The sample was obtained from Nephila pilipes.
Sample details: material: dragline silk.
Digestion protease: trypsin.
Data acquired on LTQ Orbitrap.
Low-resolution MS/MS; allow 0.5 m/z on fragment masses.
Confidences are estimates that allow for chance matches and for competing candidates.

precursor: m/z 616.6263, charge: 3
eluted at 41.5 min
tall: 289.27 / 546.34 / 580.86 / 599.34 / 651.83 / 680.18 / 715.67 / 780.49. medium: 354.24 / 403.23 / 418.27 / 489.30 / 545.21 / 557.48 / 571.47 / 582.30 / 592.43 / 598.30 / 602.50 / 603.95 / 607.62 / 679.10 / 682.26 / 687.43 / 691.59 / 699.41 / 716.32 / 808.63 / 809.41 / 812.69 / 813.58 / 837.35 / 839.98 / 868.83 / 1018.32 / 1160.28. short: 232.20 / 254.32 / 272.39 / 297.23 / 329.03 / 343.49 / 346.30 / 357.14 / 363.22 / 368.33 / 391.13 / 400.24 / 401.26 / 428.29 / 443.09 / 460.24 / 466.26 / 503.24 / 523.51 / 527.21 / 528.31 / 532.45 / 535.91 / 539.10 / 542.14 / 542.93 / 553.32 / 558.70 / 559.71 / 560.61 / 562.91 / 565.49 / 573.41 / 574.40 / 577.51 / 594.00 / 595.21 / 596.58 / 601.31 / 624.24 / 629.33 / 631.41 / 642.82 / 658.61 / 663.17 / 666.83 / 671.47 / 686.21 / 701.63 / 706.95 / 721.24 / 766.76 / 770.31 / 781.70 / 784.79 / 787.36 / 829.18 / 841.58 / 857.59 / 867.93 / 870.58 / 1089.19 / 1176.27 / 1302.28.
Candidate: unassigned
Precursor neutral mass: 1846.857 Da